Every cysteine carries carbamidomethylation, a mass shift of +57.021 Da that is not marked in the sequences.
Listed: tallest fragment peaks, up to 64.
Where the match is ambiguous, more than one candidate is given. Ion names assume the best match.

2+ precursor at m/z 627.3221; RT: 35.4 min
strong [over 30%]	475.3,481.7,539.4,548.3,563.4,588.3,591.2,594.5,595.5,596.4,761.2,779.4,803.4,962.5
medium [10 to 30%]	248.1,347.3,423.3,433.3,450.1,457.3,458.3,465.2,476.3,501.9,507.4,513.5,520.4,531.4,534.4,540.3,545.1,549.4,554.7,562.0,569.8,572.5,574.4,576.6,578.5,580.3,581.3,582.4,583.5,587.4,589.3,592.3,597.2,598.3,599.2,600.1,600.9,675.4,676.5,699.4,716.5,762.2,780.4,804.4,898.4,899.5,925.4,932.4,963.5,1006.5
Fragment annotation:
ion	m/z
y2 +TK	248.1
y3 +V	347.3
y4 +Q	475.3
y5 +I	588.3
y6 +Q	716.5
y7 +S	803.4
y8 +E	932.4
y9++ +Y	548.3
b7	779.4
b9 +QV	1006.5
y6-NH3	699.4
y4 isotope	476.3
y5 isotope	589.3
b7 isotope	780.4
y7 isotope	804.4
Candidates, best first:
1. GTYESQIQVTK (firm, 99%)
Elemental formula: C54H88N14O20
Precursor mass error: -0.2 ppm
Share of listed intensity explained: 28%
Cleavages seen: 8 of 10
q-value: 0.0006
Organism: Trypanosoma cruzi
Observed mass: 1252.630 Da

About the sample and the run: Biological source: Trypanosoma cruzi Dm28c. Sample conditions: strain: Dm28c; genotype: wild type. Proteolysis: trypsin. The instrument used was LTQ Orbitrap XL ETD. Expect fragment mass errors of up to 0.5 m/z.